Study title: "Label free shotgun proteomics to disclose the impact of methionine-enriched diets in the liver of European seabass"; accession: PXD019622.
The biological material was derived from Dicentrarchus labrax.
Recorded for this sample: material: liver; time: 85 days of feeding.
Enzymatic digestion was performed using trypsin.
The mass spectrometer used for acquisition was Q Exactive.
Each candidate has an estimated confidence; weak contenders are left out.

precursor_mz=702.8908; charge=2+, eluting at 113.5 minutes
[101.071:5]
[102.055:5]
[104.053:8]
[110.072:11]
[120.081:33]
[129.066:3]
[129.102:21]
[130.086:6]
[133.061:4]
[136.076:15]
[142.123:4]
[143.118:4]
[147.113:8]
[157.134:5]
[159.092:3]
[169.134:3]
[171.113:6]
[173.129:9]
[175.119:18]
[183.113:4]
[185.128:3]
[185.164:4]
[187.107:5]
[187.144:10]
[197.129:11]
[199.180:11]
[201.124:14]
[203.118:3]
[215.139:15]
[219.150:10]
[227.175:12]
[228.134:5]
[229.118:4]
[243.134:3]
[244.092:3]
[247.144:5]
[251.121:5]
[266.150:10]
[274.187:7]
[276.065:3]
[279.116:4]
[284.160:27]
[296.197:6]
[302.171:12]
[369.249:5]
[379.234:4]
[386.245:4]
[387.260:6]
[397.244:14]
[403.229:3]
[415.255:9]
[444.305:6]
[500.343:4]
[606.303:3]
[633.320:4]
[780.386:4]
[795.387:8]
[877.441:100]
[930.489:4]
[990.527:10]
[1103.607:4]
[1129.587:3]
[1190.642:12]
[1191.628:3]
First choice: LTSLLPFTEEVR (0.99)
Modified residues: none; Bond coverage: 9 of 11; Protein's organism: Dicentrarchus labrax; Precursor neutral mass: 1403.767 Da
Peak identities: 102.055 = imm(E) | 120.081 = imm(F) | 173.129 = internal SL-CO | 175.119 = y1 | 183.113 = internal SL-H2O | 187.144 = a2 | 197.129 = b2-H2O | 199.180 = internal LL-CO | 201.124 = internal SL | 215.139 = b2 | 227.175 = internal LL | 229.118 = internal EV | 274.187 = y2 | 284.160 = b3-H2O | 302.171 = b3 | 387.260 = a4 | 397.244 = b4-H2O | 403.229 = y3 | 415.255 = b4 | 633.320 = y5 | 780.386 = y6 | 877.441 = y7 | 990.527 = y8 | 1103.607 = y9 | 1190.642 = y10